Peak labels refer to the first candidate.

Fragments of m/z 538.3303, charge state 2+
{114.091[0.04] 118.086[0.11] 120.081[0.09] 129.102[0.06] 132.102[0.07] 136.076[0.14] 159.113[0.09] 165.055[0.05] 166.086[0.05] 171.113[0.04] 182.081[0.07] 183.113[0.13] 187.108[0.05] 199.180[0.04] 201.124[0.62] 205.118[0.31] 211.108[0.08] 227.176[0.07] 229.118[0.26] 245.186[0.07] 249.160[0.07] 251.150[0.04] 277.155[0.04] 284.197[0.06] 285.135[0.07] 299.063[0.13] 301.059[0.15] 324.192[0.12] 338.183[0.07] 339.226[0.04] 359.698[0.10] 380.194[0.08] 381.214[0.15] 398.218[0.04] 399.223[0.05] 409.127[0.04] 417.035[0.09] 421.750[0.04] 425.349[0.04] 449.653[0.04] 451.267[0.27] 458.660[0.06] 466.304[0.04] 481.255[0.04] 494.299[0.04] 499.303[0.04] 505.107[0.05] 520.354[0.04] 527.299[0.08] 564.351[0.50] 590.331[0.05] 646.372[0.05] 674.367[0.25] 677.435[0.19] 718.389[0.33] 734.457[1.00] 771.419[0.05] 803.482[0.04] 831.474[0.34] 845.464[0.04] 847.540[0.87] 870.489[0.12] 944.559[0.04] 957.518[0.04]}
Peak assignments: y1 132.102; y2 245.186; y4 564.351; y5 677.435; y7 847.540; b2 229.118; b4 399.223; b7 831.474; b8 944.559; y1-H2O 114.091; y2-H2O 227.176; b2-H2O 211.108; b4-H2O 381.214; b5-H2O 494.299; a2 201.124; a7 803.482; internal-VA 171.113; internal-LY-CO 249.160; internal-LY 277.155; internal-IVA 284.197; immonium Y 136.076
Rank 1: DIVALYRIL (prob. 95%)
Modified residues: none; Calculated monoisotopic mass: 1074.6437 Da; Backbone bonds with an ion: 5 of 8; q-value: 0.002; Source protein: FAST kinase domain-containing protein 3, mitochondrial (FASTKD3, Q14CZ7); Residues: 255-263; Neutral mass: 1074.646 Da

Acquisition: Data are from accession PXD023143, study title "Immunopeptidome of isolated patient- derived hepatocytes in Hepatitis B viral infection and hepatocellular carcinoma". Sample: Homo sapiens. No protease was used to prepare these peptides. Spectra were acquired by HCD fragmentation; the instrument was Orbitrap Fusion Lumos.